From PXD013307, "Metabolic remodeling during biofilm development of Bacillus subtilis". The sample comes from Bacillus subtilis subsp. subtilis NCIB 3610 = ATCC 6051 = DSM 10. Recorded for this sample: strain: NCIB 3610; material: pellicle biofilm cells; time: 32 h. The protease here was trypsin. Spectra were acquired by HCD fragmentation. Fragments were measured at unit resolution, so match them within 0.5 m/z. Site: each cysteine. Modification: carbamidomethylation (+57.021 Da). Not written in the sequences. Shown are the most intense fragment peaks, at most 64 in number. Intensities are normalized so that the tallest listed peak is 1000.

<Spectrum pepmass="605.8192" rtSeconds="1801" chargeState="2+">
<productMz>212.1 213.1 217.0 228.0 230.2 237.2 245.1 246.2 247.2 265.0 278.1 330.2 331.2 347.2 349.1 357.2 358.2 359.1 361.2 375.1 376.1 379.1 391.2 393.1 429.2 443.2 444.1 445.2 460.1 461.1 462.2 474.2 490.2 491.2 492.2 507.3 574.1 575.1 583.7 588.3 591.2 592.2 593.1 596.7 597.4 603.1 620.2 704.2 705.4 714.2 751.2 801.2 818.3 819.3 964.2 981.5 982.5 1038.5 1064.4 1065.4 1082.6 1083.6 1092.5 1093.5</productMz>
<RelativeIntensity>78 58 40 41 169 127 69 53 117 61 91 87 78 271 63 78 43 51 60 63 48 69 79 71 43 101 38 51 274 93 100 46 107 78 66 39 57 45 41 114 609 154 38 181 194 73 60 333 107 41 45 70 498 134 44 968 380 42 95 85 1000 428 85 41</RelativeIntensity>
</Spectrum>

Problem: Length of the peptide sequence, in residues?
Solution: A total of 10 residues.

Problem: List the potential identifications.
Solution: KTYNLMIGDR
Estimated confidence: 99%

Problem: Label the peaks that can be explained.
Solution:
ion	m/z
y9	1082.6
y8	981.5
y5	591.2
y7	818.3
y9 M+1	1083.6
y8 M+1	982.5
y6	704.2
y4	460.1
y3	347.2
precursor-H2O^2	596.7
b2	230.2
y5 M+1	592.2
y7 M+1	819.3
b4-NH3	490.2
y6 M+1	705.4
y4-NH3	443.2
y9-H2O	1064.4
y4 M+1	461.1
y3-NH3	330.2
b2-H2O	212.1
b5-NH3	603.1
b3	393.1
b3-H2O	375.1
b5	620.2
y5-NH3	574.1
b6	751.2
b4	507.3
y4-NH3 M+1	444.1

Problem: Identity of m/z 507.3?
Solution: m/z 507.3: b4, the first 4 residues (KTYN), charge 1+.

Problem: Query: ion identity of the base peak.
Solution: m/z 1082.6: y9, the last 9 residues (TYNLMIGDR), charge 1+.